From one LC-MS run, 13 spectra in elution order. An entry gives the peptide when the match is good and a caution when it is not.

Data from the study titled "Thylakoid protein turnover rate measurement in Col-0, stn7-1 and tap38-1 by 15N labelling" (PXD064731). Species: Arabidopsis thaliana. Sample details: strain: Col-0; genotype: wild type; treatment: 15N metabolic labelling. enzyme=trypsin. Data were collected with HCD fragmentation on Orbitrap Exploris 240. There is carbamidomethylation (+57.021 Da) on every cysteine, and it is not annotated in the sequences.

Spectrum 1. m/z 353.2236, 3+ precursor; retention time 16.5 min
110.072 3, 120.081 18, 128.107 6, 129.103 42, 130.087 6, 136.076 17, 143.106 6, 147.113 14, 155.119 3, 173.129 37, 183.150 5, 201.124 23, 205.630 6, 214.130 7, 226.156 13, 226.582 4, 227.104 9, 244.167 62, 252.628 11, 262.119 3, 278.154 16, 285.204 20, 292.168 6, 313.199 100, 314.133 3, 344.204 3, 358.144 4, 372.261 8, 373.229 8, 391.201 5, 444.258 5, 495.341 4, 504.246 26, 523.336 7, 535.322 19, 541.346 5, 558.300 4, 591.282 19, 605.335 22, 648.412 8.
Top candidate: RGVPLYKPK
Confidence in the match: near certain
Formula: C50H84N14O11
Backbone bonds with an ion: 7 of 8
Neutral mass: 1056.649 Da
Annotation:
mz,ion
129.103,y1-H2O
130.087,y1-NH3
136.076,imm(Y)
147.113,y1
205.630,b4(2+)
214.130,b2
226.156,y2-H2O
244.167,y2
285.204,a3
292.168,internal YK
313.199,b3
372.261,y3
495.341,a5
523.336,b5
535.322,y4
648.412,y5

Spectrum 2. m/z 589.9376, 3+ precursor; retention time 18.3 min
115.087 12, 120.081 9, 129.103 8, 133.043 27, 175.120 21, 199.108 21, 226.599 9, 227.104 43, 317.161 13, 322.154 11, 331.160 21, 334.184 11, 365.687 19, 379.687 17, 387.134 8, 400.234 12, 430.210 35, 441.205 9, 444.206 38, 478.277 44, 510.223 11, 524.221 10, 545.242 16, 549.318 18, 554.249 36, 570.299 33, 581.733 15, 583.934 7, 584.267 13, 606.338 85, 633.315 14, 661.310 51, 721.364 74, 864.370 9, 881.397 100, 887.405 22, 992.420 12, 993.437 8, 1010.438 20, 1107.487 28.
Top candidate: RKDTCPECDGAGFVR
Confidence in the match: near certain
Formula: C71H114N24O25S2
Backbone bonds with an ion: 9 of 14
Neutral mass: 1766.791 Da
Annotation:
mz,ion
120.081,imm(F)
133.043,imm(C(cam))
175.120,y1
199.108,internal PE-CO
227.104,internal PE
322.154,b5-H2O(2+)
331.160,b5(2+)
379.687,b6(2+)
387.134,internal CPE
400.234,b3
441.205,y8(2+)
444.206,b7(2+)
478.277,y4
524.221,b8(2+)
545.242,y10-H2O(2+)
549.318,y5
554.249,y10(2+)
581.733,b9(2+)
583.934,p-H2O(3+)
584.267,p-NH3(3+)
606.338,y6
633.315,a5
661.310,b5
721.364,y7
864.370,y8-NH3
881.397,y8
887.405,b7
992.420,y9-H2O
1010.438,y9
1107.487,y10

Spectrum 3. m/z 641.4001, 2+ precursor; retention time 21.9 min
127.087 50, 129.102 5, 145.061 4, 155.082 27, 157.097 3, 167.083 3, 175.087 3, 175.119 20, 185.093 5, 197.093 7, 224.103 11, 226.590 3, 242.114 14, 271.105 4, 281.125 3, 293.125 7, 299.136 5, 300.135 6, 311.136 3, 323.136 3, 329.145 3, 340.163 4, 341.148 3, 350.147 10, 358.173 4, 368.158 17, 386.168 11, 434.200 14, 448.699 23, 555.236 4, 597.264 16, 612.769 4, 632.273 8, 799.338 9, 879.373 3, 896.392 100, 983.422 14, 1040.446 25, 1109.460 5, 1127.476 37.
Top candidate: KTLIVAAAAAQPK
Confidence in the match: toss-up
Neutral mass: 1280.786 Da
Annotation:
mz,ion
129.102,y1-H2O

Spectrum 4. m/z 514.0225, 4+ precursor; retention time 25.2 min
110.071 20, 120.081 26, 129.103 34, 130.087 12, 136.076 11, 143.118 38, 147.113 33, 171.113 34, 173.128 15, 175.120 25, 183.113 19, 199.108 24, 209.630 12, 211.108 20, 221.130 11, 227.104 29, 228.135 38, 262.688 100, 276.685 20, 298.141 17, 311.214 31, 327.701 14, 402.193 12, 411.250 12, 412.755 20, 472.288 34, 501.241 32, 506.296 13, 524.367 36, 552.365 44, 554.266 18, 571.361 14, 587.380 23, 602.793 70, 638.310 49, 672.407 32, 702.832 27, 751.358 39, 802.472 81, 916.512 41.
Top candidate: RKPGLPEAPTNMLDDSRR
Confidence in the match: very likely
Formula: C85H145N29O28S
Backbone bonds with an ion: 7 of 17
Neutral mass: 2052.061 Da
Annotation:
mz,ion
175.120,y1
209.630,y3(2+)
276.685,b5(2+)
298.141,internal PEA
402.193,y10(3+)
501.241,y13(3+)
524.367,a5
552.365,b5
554.266,y9(2+)
602.793,y10(2+)
638.310,y11(2+)
702.832,y12(2+)
751.358,y13(2+)

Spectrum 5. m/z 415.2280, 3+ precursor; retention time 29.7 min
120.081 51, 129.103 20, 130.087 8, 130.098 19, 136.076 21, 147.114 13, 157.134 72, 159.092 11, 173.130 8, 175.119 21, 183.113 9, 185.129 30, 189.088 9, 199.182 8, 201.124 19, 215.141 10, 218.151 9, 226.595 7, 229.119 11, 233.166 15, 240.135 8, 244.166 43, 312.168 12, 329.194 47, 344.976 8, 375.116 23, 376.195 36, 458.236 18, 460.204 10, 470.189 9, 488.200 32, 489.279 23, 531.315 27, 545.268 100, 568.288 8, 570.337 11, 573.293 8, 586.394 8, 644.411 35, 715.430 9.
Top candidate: LSPAASEVLGSGR
Confidence in the match: very likely
Formula: C52H90N16O19
Backbone bonds with an ion: 4 of 12
Neutral mass: 1242.662 Da
Annotation:
mz,ion
173.130,a2
175.119,y1
183.113,b2-H2O
201.124,b2
376.195,y4
489.279,y5
570.337,y6-H2O
Probably co-isolated: IDGSDIVSEGPR [z=3] - b2 229.119, y3 329.194, y4 458.236, b5 488.200, y5 545.268

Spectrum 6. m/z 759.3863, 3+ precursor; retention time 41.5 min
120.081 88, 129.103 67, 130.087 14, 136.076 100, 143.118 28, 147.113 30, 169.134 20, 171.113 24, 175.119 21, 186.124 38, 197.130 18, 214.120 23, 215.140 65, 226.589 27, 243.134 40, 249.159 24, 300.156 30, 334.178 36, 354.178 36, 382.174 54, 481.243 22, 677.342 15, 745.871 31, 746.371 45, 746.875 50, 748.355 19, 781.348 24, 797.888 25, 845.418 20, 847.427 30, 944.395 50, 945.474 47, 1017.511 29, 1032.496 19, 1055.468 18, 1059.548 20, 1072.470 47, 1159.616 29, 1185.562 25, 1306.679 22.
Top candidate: LEGSPVVVAQNDKFDASMVNR
Confidence in the match: very likely
Formula: C97H158N28O33S
Backbone bonds with an ion: 7 of 20
Neutral mass: 2275.137 Da
Annotation:
mz,ion
120.081,imm(F)
175.119,y1
215.140,a2
243.134,b2
300.156,b3
677.342,y6
748.355,y13(2+)
797.888,y14(2+)
847.427,y15(2+)
1017.511,y19(2+)

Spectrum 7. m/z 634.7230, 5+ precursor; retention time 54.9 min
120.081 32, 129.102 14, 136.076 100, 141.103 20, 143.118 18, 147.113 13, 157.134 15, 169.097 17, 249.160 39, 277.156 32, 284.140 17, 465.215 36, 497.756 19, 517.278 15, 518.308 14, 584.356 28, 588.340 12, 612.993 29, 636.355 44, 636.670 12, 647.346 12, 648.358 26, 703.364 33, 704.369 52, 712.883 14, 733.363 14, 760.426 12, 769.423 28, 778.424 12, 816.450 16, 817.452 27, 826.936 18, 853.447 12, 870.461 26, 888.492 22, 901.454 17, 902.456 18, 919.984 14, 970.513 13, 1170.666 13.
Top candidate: ASTDFVGLNYYTSVFSNHLEKPDPSKPR
Confidence in the match: toss-up
Neutral mass: 3168.579 Da
Annotation:
mz,ion
120.081,imm(F)
136.076,imm(Y)
584.356,y5
778.424,y7-H2O

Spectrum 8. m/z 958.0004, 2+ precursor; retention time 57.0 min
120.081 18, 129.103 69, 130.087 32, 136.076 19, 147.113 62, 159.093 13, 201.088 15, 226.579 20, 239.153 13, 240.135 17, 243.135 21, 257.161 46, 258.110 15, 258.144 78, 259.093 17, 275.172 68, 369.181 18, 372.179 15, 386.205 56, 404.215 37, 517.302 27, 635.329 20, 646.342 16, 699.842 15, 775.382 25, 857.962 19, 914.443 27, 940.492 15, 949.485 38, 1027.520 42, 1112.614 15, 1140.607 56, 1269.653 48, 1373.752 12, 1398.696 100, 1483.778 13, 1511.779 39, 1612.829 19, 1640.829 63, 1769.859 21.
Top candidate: AELWREELIEEIEQK
Confidence in the match: near certain
Formula: C85H135N21O29
Backbone bonds with an ion: 9 of 14
Neutral mass: 1913.986 Da
Annotation:
mz,ion
129.103,y1-H2O
130.087,y1-NH3
147.113,y1
159.093,imm(W)
201.088,b2
243.135,internal EL
257.161,y2-H2O
258.110,internal EQ
258.144,y2-NH3
259.093,internal EE
275.172,y2
372.179,internal EEL
386.205,y3-H2O
404.215,y3
517.302,y4
635.329,b10(2+)
646.342,y5
775.382,y6
857.962,y13(2+)
914.443,b7
949.485,p-NH3(2+)
1027.520,b8
1112.614,a9
1140.607,b9
1269.653,b10
1398.696,b11
1483.778,a12
1511.779,b12
1612.829,a13
1640.829,b13

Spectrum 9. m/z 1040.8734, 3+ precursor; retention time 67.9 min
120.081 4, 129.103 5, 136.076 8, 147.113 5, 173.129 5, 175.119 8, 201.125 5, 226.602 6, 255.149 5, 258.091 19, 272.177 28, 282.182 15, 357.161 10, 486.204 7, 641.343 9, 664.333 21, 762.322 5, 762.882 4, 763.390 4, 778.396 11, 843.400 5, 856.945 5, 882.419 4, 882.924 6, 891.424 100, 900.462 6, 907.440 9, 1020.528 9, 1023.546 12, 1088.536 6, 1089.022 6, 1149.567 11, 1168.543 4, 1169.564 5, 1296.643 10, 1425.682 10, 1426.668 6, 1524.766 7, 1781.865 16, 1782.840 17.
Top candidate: VTVLFGNTIYVDSPGETLTNVHVPAEGYK
Confidence in the match: toss-up
Neutral mass: 3119.598 Da
Annotation:
mz,ion
120.081,imm(F)
129.103,y1-H2O
136.076,imm(Y)
147.113,y1
173.129,a2
201.125,b2
282.182,b3-H2O
664.333,y6
900.462,y8
1088.536,y20(2+)
1781.865,y17-NH3

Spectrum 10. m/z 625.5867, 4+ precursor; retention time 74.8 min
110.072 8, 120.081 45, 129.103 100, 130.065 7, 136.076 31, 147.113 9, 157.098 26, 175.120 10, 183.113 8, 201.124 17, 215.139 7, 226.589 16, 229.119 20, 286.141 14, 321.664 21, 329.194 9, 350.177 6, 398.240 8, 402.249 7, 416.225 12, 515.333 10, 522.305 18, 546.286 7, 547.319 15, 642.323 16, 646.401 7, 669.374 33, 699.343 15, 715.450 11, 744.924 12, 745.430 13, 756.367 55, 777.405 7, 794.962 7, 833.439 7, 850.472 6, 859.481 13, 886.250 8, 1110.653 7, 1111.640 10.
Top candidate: LKELGYELDDEKLNAVFSLFR
Confidence in the match: very likely
Formula: C115H179N27O35
Backbone bonds with an ion: 5 of 20
Neutral mass: 2498.318 Da
Annotation:
mz,ion
120.081,imm(F)
136.076,imm(Y)
175.120,y1
398.240,internal LNAV
522.305,y4
669.374,y5
777.405,y13(2+)
833.439,b7

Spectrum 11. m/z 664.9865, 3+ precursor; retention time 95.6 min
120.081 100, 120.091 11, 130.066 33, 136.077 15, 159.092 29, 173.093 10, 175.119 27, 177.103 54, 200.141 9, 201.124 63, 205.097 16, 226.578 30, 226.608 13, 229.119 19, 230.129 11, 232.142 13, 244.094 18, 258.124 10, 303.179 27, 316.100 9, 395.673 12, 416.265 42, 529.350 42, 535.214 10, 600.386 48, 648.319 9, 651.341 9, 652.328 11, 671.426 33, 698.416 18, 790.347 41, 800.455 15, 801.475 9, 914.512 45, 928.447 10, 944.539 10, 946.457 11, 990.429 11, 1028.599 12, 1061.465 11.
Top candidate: DIVSFLAWAAEPEMEER
Confidence in the match: very likely
Formula: C89H133N21O29S
Backbone bonds with an ion: 5 of 16
Neutral mass: 1991.938 Da
Annotation:
mz,ion
120.081,imm(F)
159.092,imm(W)
175.119,y1
201.124,a2
229.119,b2
395.673,y6(2+)
790.347,y6
990.429,y8
1061.465,y9

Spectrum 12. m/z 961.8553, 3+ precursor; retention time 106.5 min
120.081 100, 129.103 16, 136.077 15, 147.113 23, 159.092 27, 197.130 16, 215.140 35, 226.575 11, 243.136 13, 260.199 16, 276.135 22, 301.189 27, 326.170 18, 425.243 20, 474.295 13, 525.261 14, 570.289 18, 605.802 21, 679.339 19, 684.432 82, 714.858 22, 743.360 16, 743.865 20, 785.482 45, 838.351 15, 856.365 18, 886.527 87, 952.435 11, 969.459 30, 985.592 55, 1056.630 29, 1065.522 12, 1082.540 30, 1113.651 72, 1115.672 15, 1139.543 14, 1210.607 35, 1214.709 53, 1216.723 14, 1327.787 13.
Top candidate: ELSDPENALIGAFAGALTGAVTTPLDVIK
Confidence in the match: near certain
Formula: C129H211N31O43
Backbone bonds with an ion: 17 of 28
Neutral mass: 2882.544 Da
Annotation:
mz,ion
120.081,imm(F)
129.103,y1-H2O
147.113,y1
215.140,a2
243.136,b2
260.199,y2
276.135,internal GAF
326.170,internal PLD
425.243,internal PLDV
474.295,y4
684.432,y6
785.482,y7
838.351,b8-H2O
856.365,b8
886.527,y8
952.435,b9-NH3
969.459,b9
985.592,y9
1056.630,y10
1065.522,b10-NH3
1082.540,b10
1113.651,y11
1139.543,b11
1210.607,b12
1214.709,y12
1327.787,y13

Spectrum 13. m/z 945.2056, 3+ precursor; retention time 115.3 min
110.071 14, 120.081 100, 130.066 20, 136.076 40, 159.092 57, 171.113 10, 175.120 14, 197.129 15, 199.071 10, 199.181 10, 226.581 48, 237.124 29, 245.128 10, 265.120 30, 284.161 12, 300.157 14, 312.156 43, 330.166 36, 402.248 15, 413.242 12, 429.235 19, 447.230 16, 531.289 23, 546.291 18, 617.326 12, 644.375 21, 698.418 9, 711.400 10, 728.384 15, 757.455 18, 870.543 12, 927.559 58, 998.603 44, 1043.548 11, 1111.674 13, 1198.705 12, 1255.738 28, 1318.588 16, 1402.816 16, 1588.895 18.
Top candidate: TYLSVAPVLSTLWFGSLAGLLIEINR
Confidence in the match: near certain
Formula: C134H213N31O36
Backbone bonds with an ion: 14 of 25
Protein: Photosystem I reaction center subunit IX (psaJ, P56769)
Protein positions: 6-31
Neutral mass: 2832.595 Da
Annotation:
mz,ion
120.081,imm(F)
136.076,imm(Y)
159.092,imm(W)
171.113,internal VA
175.120,y1
197.129,internal PV
237.124,a2
265.120,b2
402.248,y3
447.230,b4-H2O
531.289,y4
546.291,b5-H2O
617.326,b6-H2O
644.375,y5
757.455,y6
870.543,y7
927.559,y8
998.603,y9
1111.674,y10
1198.705,y11
1255.738,y12
1402.816,y13
1588.895,y14